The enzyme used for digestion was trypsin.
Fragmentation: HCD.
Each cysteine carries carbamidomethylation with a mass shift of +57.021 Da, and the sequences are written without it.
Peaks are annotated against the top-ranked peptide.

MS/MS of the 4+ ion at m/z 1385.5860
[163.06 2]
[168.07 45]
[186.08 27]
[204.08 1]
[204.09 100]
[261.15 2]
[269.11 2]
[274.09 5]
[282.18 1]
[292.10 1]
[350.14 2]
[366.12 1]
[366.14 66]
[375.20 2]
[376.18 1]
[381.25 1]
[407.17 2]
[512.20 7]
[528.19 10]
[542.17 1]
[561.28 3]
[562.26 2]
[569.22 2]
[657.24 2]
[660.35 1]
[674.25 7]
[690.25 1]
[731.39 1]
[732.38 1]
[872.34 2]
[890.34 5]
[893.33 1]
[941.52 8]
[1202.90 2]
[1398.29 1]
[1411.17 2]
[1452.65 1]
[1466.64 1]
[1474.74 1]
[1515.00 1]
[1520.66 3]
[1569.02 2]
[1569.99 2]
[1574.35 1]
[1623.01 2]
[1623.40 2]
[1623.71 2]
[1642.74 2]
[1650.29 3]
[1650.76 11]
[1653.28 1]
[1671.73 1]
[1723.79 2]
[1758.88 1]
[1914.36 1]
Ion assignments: nothing assigned
Possible peptides: no reliable match
Precursor neutral mass: 5538.315 Da